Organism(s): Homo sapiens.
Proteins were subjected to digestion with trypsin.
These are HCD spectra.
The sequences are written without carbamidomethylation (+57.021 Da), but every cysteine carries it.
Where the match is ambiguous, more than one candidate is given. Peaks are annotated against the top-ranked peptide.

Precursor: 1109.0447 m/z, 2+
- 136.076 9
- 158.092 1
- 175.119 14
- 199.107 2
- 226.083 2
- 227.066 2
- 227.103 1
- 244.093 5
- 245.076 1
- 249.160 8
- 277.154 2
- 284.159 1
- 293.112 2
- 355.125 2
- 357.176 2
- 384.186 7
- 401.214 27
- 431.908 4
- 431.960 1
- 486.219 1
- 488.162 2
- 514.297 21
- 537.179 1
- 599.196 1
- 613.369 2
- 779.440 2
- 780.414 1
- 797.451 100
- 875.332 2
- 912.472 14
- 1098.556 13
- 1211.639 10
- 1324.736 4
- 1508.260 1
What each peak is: 175.119 y1 +R, 401.214 y3 +PE, 514.297 y4 +L, 613.369 y5 +V, 797.451 y7 +PS, 912.472 y8 +D, 1098.556 y9 +W, 1211.639 y10 +L, 277.154 b2 +IY, 158.092 y1-NH3, 384.186 y3-NH3, 779.440 y7-H2O, 875.332 b7-NH3, 249.160 a2, 199.107 internal PE-CO, 226.083 internal EN-H2O, 227.066 internal ED-H2O, 227.103 internal PE, 244.093 internal EN, 245.076 internal ED, 284.159 internal PSV, 293.112 internal YE, 357.176 internal DQL, 486.219 internal EDQL, 488.162 internal ENED, 136.076 immonium Y
Assignment: IYENEDQLLWDPSVLPER via the M+1 peak
Match confidence: 80%
Next best: IYEN(+0.98)EDQLLWDPSVLPER (5%)
Taxon: Homo sapiens